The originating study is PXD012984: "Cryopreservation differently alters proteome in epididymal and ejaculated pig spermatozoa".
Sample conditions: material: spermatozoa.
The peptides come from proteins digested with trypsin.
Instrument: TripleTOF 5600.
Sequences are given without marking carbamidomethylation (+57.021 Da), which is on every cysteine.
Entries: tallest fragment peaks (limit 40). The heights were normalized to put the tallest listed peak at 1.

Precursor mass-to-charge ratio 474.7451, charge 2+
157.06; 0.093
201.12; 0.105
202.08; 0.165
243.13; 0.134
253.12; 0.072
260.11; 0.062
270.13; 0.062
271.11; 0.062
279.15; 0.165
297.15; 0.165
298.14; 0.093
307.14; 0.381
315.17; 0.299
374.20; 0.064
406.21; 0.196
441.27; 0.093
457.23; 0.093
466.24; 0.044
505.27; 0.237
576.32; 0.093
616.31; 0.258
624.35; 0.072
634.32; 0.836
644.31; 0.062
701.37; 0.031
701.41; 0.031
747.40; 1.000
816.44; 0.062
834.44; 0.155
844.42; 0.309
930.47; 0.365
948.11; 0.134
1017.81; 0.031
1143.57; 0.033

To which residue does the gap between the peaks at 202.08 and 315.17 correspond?
The observed gap, 113.09, agrees with the residue mass of leucine or isoleucine (L/I), 113.08.

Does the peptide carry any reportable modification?
No, none to report.

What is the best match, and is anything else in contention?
{"NSIEVVCK": 0.90, "SNIEVVCK": 0.05}
Another sequence also explains some of the peaks.

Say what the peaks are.
b2 at 202.08, int IE at 243.13, b3-H2O at 297.15, b3-NH3 at 298.14, y2 at 307.14, b3 at 315.17, y6^2+ at 374.20, y3 at 406.21, int IEVV at 441.27, prec-NH3^2+ at 466.24, y4 at 505.27, y5-H2O at 616.31, y5 at 634.32, y6 at 747.40, y7-H2O at 816.44, y7 at 834.44

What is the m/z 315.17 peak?
Assignment for m/z 315.17: b3, i.e. the first 3 residues (NSI), charge 1+.

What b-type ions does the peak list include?
b2 and b3.

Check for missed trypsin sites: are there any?
The peptide contains none.

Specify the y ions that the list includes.
y2, y3, y4, y5, y6 and y7.